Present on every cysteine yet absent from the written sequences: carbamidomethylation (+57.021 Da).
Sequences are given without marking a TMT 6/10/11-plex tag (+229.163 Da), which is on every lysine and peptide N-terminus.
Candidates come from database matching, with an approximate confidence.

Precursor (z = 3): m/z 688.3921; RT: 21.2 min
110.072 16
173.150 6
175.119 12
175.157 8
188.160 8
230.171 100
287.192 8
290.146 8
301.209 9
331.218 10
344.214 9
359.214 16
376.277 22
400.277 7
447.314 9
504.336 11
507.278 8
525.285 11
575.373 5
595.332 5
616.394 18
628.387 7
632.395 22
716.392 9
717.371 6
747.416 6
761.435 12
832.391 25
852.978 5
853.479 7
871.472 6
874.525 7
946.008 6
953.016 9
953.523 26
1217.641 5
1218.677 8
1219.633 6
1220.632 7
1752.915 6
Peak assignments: {"376.277": "y1 +K", "447.314": "y2 +A", "575.373": "y4 +GA", "632.395": "y5 +G", "761.435": "y6 +E", "874.525": "y7 +L", "616.394": "y8 2+ +K", "852.978": "y12 2+", "359.214": "b1 +E", "717.371": "b4 +TQE", "832.391": "b5 +D", "595.332": "b6 2+ +K", "716.392": "b8 2+ +LE", "331.218": "a1", "230.171": "cleaved tag", "853.479": "y12 2+ 13C"}
Call: ETQEDKLEGGAAK
Certainty: high
Calculated monoisotopic mass: 2062.1515 Da
Precursor mass error: +1.4 ppm
Matched intensity: 57%
Backbone bonds with an ion: 9 of 12
Measured neutral mass: 2062.154 Da
Order not fixed by the main ion series: T2-E4, G10-A11

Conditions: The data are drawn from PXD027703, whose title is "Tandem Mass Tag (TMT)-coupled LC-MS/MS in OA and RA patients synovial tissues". The sample was sourced from Homo sapiens. Recorded for this sample: run type: fraction series; material: synovial tissue; mixed groups: rheumatoid arthritis pools and osteoarthritis pools; extract: high pH reversed-phase peptide fraction. Proteins were cut into peptides with trypsin. Data were collected with HCD fragmentation on Q Exactive.